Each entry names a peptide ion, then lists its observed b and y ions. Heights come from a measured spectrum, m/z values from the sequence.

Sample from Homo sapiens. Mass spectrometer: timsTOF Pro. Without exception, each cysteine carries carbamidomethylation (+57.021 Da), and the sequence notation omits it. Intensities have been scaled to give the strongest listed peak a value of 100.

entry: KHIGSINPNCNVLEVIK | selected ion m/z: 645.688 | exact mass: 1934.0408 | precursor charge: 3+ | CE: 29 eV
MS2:
260.197 47.1 "y2+",
266.161 10.6 "b2+",
318.695 48.0 "b6++",
359.265 56.1 "y3+",
375.716 56.1 "b7++",
379.245 41.5 "b3+",
424.243 93.5 "b8++",
436.267 18.7 "b4+",
481.264 81.3 "b9++",
487.771 48.0 "y8++",
488.308 17.1 "y4+",
523.299 49.6 "b5+",
561.280 23.6 "b10++",
593.318 100.0 "y10++",
601.392 87.0 "y5+",
636.383 40.6 "b6+",
650.340 51.2 "y11++",
700.460 43.1 "y6+",
724.377 37.4 "b13++",
750.398 40.6 "y13++",
750.426 66.7 "b7+",
778.909 48.0 "y14++",
788.899 52.8 "b14++",
814.503 54.5 "y7+",
835.451 55.3 "y15++",
838.433 37.4 "b15++",
847.478 59.3 "b8+",
894.975 50.4 "b16++",
961.521 53.7 "b9+",
974.534 52.8 "y8+",
1088.577 17.1 "y9+",
1185.630 41.5 "y10+",
1299.673 28.5 "y11+"

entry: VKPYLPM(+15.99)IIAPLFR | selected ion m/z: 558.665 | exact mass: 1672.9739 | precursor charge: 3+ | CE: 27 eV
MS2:
266.666 60.6 "y4++",
349.715 46.9 "b6++",
423.233 42.5 "b7++",
479.775 42.5 "b8++",
532.324 63.1 "y4+",
537.312 46.2 "y9++",
601.371 38.7 "b5+",
603.361 100.0 "y5+",
698.424 19.4 "b6+",
716.445 53.8 "y6+",
723.913 29.4 "y12++",
787.960 30.6 "y13++",
829.529 15.6 "y7+",
845.459 26.2 "b7+",
958.543 30.0 "b8+",
976.565 36.9 "y8+",
1073.618 6.2 "y9+"

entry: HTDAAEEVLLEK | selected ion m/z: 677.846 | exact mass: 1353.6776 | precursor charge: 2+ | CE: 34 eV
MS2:
239.114 100.0 "b2+",
276.155 32.2 "y2+",
354.141 92.8 "b3+",
389.239 46.7 "y3+",
425.178 44.7 "b4+",
496.215 27.0 "b5+",
502.324 34.9 "y4+",
601.392 44.7 "y5+",
625.258 57.2 "b6+",
730.435 25.0 "y6+",
754.300 43.4 "b7+",
853.369 52.0 "b8+",
859.477 15.8 "y7+",
930.514 6.6 "y8+",
966.453 30.3 "b9+",
1001.551 40.1 "y9+",
1079.537 7.2 "b10+",
1116.578 36.2 "y10+",
1208.579 23.0 "b11+",
1217.626 36.8 "y11+"

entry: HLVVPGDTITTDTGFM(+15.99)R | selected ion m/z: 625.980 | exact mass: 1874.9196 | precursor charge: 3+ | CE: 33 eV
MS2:
251.150 14.9 "b2+",
322.154 25.6 "y2+",
350.219 100.0 "b3+",
410.222 26.5 "b8++",
449.287 48.4 "b4+",
469.223 26.5 "y3+",
517.287 43.3 "b10++",
526.244 51.2 "y4+",
546.340 19.5 "b5+",
603.361 42.3 "b6+",
625.325 27.4 "b12++",
627.292 67.4 "y5+",
714.327 26.5 "y13++",
718.388 34.4 "b7+",
742.319 29.3 "y6+",
819.436 9.8 "b8+",
843.367 38.6 "y7+",
932.520 23.7 "b9+",
944.414 61.4 "y8+",
1134.615 17.7 "b11+"

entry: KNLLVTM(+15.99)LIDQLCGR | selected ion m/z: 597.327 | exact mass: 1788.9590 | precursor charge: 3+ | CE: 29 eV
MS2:
356.229 75.3 "b3+",
392.171 100.0 "y3+",
469.313 56.8 "b4+",
505.255 71.6 "y4+",
568.382 59.3 "b5+",
633.314 59.3 "y5+",
669.429 96.3 "b6+",
748.341 92.6 "y6+",
816.465 40.7 "b7+",
861.425 67.9 "y7+",
929.549 12.3 "b8+",
974.509 45.7 "y8+",
1042.633 51.9 "b9+",
1157.660 37.0 "b10+"

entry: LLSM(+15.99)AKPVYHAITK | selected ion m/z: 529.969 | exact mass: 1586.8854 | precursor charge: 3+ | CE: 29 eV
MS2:
361.245 66.0 "y3+",
432.282 39.0 "y4+",
461.243 74.0 "b4+",
528.814 22.0 "y9++",
532.280 42.0 "b5+",
564.332 79.0 "y10++",
569.341 92.0 "y5+",
637.850 88.0 "y11++",
681.366 55.0 "y12++",
732.404 56.0 "y6+",
737.908 100.0 "y13++",
831.472 26.0 "y7+",
856.496 13.0 "b8+",
928.525 53.0 "y8+",
1127.657 46.0 "y10+"

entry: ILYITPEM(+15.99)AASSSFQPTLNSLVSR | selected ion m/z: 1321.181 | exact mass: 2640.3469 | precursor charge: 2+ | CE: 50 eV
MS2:
227.175 100.0 "b2+",
262.151 77.1 "y2+",
361.219 41.7 "y3+",
390.239 66.7 "b3+",
474.303 39.6 "y4+",
503.323 37.5 "b4+",
561.336 96.9 "y5+",
604.370 50.0 "b5+",
675.378 11.5 "y6+",
977.501 26.0 "b8+",
986.563 53.1 "y9+",
1114.621 10.4 "y10+",
1119.575 43.8 "b10+",
1206.608 24.0 "b11+",
1435.754 51.0 "y13+"